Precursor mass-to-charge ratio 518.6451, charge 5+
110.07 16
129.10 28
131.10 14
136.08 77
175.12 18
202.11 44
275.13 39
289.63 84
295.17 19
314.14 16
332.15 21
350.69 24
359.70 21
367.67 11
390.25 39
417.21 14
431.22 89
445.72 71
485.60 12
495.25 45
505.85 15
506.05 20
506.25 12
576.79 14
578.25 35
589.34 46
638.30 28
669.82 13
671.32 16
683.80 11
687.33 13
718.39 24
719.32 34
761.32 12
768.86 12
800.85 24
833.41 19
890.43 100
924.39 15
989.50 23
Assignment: HHGVM(ox)VGM(ox)NQKDAYVGDEAQSKR, probability 0.99
Modifications: oxidation on M5 and oxidation on M8 | Precursor mass error: +1.2 ppm | Explained intensity: 88% | Neutral mass: 2588.189 Da | Stretches of unproven order: M8-K11, A19-Q20, S21-K22
Peaks accounted for: y1 (175.12), y3 (390.25), y5 (589.34), y5^2 (295.17), y6 (718.39), y6^2 (359.70), y7 (833.41), y7^2 (417.21), y8 (890.43), y8^2 (445.72), y9 (989.50), y9^2 (495.25), y10^2 (576.79), y12^2 (669.82), y17^3 (638.30), y18^3 (671.32), b2 (275.13), b3 (332.15), b4 (431.22), b5 (578.25), b5^2 (289.63), b7^2 (367.67), b12^2 (683.80), b13^2 (719.32), b14^2 (800.85), y6-H2O^2 (350.69), b3-H2O (314.14), prec-CH4SO^5 (505.85), immonium H (110.07), immonium Y (136.08), prec-CH4SO^5+i (506.05), prec-CH4SO^5+2i (506.25)

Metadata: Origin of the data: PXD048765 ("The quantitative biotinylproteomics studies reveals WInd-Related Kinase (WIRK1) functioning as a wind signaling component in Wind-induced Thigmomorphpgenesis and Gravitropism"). The origin of the sample is Arabidopsis thaliana. Sample conditions: material: aerial parts; treatment: wind 4 m/s for 5 min; genotype: MKK1-TurboID transgenic. Run on Orbitrap Fusion Lumos.